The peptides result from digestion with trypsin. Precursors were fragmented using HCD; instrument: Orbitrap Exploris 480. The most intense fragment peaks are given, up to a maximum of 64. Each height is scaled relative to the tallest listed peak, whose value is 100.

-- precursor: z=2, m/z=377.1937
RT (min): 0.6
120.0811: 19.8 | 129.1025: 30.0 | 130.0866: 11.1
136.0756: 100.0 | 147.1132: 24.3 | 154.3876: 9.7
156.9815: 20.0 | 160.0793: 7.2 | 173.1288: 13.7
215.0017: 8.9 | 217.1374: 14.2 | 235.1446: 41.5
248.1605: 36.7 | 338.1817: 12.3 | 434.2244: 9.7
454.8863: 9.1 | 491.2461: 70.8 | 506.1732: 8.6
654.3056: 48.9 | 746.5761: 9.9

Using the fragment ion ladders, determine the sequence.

The precursor, m/z 377.1937 with charge state 2+, has neutral mass 752.373 Da.

y ladder (C-terminus first), start = water + proton (19.018):
y1 147.1132: +128.0954 = K
y2 248.1605: +101.0473 = T
y? 434.2244: +186.0639 = perhaps W, or A + D, or E + G (order unknown)
y? 491.2461: +57.0217 = G
y? 654.3056: +163.0595 = Y
MH+ minus the last y ion: 99.07 = V

Combined: VYG(186.0639 Da)TK. These steps give only the mass of each gap.

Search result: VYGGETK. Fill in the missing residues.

186.0639 Da is GE, whose residues add up to 186.064.
Calculated mass 752.370 Da; observed 752.373 Da.

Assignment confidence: confident
Annotated peaks: 147.1132: y1 | 248.1605: y2 | 434.2244: y4 | 491.2461: y5 | 654.3056: y6 | 129.1025: y1-H2O | 130.0866: y1-NH3 | 235.1446: a2 | 136.0756: Y immonium